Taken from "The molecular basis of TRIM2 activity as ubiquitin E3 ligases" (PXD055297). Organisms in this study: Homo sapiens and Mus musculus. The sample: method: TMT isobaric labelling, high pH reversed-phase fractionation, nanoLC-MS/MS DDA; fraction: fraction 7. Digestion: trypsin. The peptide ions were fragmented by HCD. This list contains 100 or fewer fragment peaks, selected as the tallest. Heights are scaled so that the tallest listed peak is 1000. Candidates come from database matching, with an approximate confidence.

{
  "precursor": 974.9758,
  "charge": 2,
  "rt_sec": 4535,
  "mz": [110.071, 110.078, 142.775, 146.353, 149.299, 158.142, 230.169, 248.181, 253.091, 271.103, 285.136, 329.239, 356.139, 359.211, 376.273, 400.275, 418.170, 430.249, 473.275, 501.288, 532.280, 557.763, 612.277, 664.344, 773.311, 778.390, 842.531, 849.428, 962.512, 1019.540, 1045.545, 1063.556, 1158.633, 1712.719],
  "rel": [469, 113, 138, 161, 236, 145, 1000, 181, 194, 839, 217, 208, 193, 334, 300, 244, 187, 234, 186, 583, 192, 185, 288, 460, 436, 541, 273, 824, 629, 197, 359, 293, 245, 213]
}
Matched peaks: 271.103 = y2+ +HD | 418.170 = y3+ +F | 773.311 = y6+ +PEE | 359.211 = b1+ +[+229.1629]-E | 430.249 = b2+ +A | 501.288 = b3+ +A | 664.344 = b4+ +Y | 778.390 = b5+ +N | 849.428 = b6+ +A | 962.512 = b7+ +I | 1063.556 = b8+ +T | 253.091 = y2-H2O+ | 1045.545 = b8-H2O+ | 1158.633 = b9-H2O+ | 285.136 = int FH | 110.071 = immonium H | 230.169 = tag ion
Ranked matches: {"[+229.1629]-EAAYNAITLPEEFHD": "99%"}
Chemical formula: C85[13C]4H130N19[15N]O29
Calculated monoisotopic mass: 1947.9417 Da
Mass error: -2.4 ppm
Intensity explained: 69%
Peptide ends: one end was not made by the enzyme
Residues whose order the peaks leave open: P10-E12, H14-D15